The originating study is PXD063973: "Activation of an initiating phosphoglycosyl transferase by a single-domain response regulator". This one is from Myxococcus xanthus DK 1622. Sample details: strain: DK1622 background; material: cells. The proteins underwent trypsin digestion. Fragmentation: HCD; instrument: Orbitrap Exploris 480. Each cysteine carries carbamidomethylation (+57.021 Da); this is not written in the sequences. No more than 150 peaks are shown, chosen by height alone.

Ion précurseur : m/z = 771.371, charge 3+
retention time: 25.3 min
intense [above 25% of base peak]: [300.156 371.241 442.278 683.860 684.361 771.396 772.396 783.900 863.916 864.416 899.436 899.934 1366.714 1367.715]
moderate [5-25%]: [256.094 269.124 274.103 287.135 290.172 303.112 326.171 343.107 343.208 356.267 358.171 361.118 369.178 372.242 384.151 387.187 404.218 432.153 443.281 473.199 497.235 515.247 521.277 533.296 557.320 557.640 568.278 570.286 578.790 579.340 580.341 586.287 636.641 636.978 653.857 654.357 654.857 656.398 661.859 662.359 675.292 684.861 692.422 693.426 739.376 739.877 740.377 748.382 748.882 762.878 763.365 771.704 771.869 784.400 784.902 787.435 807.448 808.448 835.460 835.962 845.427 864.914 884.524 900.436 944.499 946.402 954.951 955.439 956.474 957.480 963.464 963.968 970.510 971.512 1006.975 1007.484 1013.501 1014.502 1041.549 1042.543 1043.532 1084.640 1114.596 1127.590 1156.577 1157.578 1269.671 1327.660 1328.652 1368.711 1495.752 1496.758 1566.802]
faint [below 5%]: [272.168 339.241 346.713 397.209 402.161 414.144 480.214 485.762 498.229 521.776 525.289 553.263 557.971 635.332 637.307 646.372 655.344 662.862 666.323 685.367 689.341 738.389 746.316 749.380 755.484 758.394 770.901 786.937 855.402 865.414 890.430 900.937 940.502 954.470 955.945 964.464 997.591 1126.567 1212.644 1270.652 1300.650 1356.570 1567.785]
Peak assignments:
371.24	y3
442.28	y4
579.34	y5
290.17	y5^2+
692.42	y6
346.71	y6^2+
807.45	y7
970.51	y8
485.76	y8^2+
1041.55	y9
521.28	y9^2+
1156.58	y10
578.79	y10^2+
1269.67	y11
635.33	y11^2+
1366.71	y12
683.86	y12^2+
1495.75	y13
748.38	y13^2+
1566.80	y14
783.90	y14^2+
863.92	y15^2+
899.44	y16^2+
963.46	y17^2+
1006.98	y18^2+
300.16	b3
387.19	b4
515.25	b5
586.29	b6
746.32	b7
946.40	b9
739.38	y13-H2O^2+
855.40	y15-NH3^2+
890.43	y16-H2O^2+
954.95	y17-NH3^2+
369.18	b4-H2O
497.24	b5-H2O
568.28	b6-H2O
256.09	int(DAS-H2O)
269.12	int(ASQ-H2O)
274.10	int(DAS)
287.14	int(ASQ)
303.11	int(ACA)
326.17	int(PLD)
343.11	int(CAE-H2O)
358.17	int(ASQA)
361.12	int(CAE)
397.21	int(PLDA)
402.16	int(DASQ)
432.15	int(ACAE)
372.24	y3 M+1
443.28	y4 M+1
521.78	y9^2+ M+1
580.34	y5 M+1
684.36	y12^2+ M+1
684.86	y12^2+ M+2
685.37	y12^2+ M+3
693.43	y6 M+1
739.88	y13-H2O^2+ M+1
740.38	y13-H2O^2+ M+2
748.88	y13^2+ M+1
749.38	y13^2+ M+2
784.40	y14^2+ M+1
784.90	y14^2+ M+2
808.45	y7 M+1
864.42	y15^2+ M+1
864.91	y15^2+ M+2
865.41	y15^2+ M+3
899.93	y16^2+ M+1
900.44	y16^2+ M+2
900.94	y16^2+ M+3
963.97	y17^2+ M+1
964.46	y17^2+ M+2
971.51	y8 M+1
1007.48	y18^2+ M+1
1157.58	y10 M+1
1367.72	y12 M+1
1368.71	y12 M+2
1496.76	y13 M+1
Top hit: LDASQACAEPLDAYDLHAPVR, probability 99%
Mods: only the fixed ones | Molecular formula: C99H154N28O34S | Explained intensity: 68% | Bond coverage: 16 of 20 | From protein: N-acetylmuramoyl-L-alanine amidase (MXAN_2814, Q1D8J2) | Position in protein: 544-564 | Precursor neutral mass: 2311.091 Da